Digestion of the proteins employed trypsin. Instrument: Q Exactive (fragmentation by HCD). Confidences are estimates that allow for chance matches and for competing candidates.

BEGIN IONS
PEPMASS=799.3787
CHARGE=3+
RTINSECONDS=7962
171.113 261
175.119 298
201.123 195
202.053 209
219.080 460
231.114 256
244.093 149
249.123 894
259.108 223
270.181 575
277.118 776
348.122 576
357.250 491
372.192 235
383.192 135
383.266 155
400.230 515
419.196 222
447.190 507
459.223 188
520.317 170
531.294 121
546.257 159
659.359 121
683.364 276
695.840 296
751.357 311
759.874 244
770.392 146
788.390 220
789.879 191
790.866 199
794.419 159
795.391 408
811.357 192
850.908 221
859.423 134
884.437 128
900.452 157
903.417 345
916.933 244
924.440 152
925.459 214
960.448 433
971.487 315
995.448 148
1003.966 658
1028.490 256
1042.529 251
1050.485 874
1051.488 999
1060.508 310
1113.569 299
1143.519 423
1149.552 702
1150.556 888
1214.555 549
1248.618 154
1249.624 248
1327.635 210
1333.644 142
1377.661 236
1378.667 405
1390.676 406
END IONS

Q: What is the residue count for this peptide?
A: Peptide length = 22 residues.

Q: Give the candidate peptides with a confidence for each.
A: EFLSSDQAQGGYAAANHEYPLK
Match probability: 99%
Next best: none in contention

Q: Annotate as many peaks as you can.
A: 201.123 [LS internal], 244.093 [DQ internal], 249.123 [a2+], 259.108 [b2-H2O+], 277.118 [b2+], 357.250 [y3+], 372.192 [b3-H2O+], 459.223 [b4-H2O+], 520.317 [y4+], 546.257 [b5-H2O+], 695.840 [y13++], 751.357 [y14-NH3++], 759.874 [y14++], 795.391 [y15++], 850.908 [y16-NH3++], 859.423 [y16++], 900.452 [y7+], 916.933 [y17++], 960.448 [y18++], 971.487 [y8+], 995.448 [y19-NH3++], 1003.966 [y19++], 1042.529 [y9+], 1051.488 [y20-H2O++], 1060.508 [y20++], 1113.569 [y10+], 1333.644 [y12+], 1390.676 [y13+]

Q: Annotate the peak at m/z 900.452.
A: m/z 900.452 is labelled y7+, which refers to the last 7 residues (NHEYPLK), charge 1+.

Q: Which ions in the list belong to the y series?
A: y3, y4, y7, y8, y9, y10, y12, y13, y14, y15, y16, y17, y18, y19 and y20.

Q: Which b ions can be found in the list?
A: b2.